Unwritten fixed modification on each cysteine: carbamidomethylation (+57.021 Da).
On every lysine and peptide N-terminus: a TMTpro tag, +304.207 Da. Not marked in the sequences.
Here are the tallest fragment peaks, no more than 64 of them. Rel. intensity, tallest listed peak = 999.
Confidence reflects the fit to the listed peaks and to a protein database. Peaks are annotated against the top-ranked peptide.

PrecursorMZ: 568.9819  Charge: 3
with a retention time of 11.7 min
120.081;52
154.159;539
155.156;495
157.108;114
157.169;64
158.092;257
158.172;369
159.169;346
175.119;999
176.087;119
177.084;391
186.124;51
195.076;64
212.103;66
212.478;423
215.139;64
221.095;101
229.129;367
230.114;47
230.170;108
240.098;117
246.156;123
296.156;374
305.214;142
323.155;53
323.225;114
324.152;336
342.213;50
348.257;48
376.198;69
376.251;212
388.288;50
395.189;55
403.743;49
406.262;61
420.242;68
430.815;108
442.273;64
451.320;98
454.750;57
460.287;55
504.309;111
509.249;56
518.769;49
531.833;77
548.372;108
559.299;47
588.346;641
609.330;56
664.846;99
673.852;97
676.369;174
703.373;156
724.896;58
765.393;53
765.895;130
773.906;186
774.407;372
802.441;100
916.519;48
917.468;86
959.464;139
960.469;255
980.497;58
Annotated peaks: {"y1-H2O": 157.108, "y1-NH3": 158.092, "y1": 175.119, "internal-GAT-H2O": 212.103, "y2-NH3": 229.129, "internal-GAT": 230.114, "y2": 246.156, "intact tag": 305.214, "y3-NH3": 342.213, "a1": 348.257, "b1": 376.251, "y4-H2O": 442.273, "y4": 460.287, "b2": 504.309, "b7^2": 559.299, "y6": 588.346, "b10-H2O^2": 664.846, "b10^2": 673.852, "y7": 703.373, "y8": 802.441, "y9": 917.468}
Top candidate: AQQRDVDGATLAR
Estimated confidence: confident, 99%
Modifications: only the fixed ones | Formula: C64[13C]7H122N22[15N]2O24 | Backbone bonds with an ion: 10 of 12 | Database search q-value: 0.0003 | Source protein: Alpha-internexin (Ina, P23565) | Protein positions: 198-210 | Organism: Rattus norvegicus | Precursor neutral mass: 1703.924 Da

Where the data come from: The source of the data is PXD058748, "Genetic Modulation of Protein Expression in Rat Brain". organism=Rattus norvegicus. Protease for the digest: trypsin. Tandem mass spectra were obtained on Orbitrap Fusion by means of HCD fragmentation.